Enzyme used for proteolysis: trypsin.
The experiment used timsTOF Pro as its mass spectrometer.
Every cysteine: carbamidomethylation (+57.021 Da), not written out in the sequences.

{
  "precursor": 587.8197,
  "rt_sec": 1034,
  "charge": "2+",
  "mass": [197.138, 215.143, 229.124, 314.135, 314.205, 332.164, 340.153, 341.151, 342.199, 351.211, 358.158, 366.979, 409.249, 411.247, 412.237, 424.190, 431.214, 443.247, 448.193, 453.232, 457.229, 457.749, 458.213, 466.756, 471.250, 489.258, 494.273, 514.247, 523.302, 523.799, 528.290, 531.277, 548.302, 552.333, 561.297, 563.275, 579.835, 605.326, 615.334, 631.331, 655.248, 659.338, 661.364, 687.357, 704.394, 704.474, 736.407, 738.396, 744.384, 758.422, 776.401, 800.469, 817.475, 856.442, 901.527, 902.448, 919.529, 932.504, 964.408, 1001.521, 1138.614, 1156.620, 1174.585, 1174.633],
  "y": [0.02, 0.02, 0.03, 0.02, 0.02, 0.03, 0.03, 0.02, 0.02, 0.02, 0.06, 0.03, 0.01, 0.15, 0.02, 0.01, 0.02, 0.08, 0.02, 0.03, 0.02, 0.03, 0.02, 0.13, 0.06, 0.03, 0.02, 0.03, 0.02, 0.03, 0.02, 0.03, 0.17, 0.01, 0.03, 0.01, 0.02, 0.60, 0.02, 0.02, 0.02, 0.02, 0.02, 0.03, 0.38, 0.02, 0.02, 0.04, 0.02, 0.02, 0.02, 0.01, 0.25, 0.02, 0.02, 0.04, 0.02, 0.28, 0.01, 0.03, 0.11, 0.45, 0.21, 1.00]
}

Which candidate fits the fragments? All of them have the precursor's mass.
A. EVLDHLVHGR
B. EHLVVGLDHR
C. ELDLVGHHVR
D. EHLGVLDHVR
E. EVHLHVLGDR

Which one? C, ELDLVGHHVR. Matched ions (b and y): 3 for A, 1 for B, 11 for C, 2 for D and 2 for E.

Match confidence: near certain, 99%
Fragment annotation: 411.247 y3; 548.302 y4; 605.326 y5; 704.394 y6; 817.475 y7; 409.249 y7^2; 932.504 y8; 466.756 y8^2; 523.302 y9^2; 358.158 b3; 471.250 b4; 531.277 y4-NH3; 687.357 y6-NH3; 457.749 y8-H2O^2; 340.153 b3-H2O; 453.232 b4-H2O; 443.247 a4; 1174.633 prec; 342.199 internal LDL; 431.214 internal VGHH